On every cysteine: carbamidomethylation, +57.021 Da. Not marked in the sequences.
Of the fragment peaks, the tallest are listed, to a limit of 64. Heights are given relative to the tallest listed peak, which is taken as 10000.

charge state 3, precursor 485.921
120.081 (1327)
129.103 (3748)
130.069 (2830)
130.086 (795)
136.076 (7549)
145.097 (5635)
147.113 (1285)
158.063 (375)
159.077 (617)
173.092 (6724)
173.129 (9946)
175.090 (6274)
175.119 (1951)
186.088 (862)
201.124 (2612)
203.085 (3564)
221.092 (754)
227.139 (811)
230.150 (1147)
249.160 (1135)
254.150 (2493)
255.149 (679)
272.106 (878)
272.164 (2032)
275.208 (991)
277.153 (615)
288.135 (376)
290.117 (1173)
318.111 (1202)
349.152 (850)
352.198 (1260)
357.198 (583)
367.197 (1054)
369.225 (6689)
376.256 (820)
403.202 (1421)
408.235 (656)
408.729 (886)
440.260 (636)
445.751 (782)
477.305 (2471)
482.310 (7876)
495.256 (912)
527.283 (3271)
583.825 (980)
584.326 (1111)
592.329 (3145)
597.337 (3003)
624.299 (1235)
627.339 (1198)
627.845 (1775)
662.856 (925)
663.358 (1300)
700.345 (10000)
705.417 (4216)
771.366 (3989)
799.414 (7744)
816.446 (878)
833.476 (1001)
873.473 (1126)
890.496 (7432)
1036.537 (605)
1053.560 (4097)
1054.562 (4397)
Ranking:
1) MASLYGQLDTTKK, probability 99%
Mods: none
Chemical formula: C63H106N16O21S
Calculated monoisotopic mass: 1454.7439 Da
Bond coverage: 12 of 12
Protein match: Netrin-G1 (NTNG1, Q9Y2I2)
Measured neutral mass: 1454.741 Da
Explained peaks: 147.113 y1; 275.208 y2; 376.256 y3; 477.305 y4; 592.329 y5; 705.417 y6; 833.476 y7; 890.496 y8; 445.751 y8^2; 1053.560 y9; 527.283 y9^2; 583.825 y10^2; 627.339 y11^2; 662.856 y12^2; 203.085 b2; 290.117 b3; 403.202 b4; 129.103 y1-H2O; 130.086 y1-NH3; 230.150 y4-H2O^2; 816.446 y7-NH3; 408.235 y7-H2O^2; 408.729 y7-NH3^2; 873.473 y8-NH3; 1036.537 y9-NH3; 272.106 b3-H2O; 175.090 a2; 349.152 internal YGQ; 136.076 immonium Y; 584.326 y10^2 13C; 627.845 y11^2 13C; 663.358 y12^2 13C; 1054.562 y9 13C

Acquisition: Biological source: Homo sapiens. Note that fragmentation was by HCD.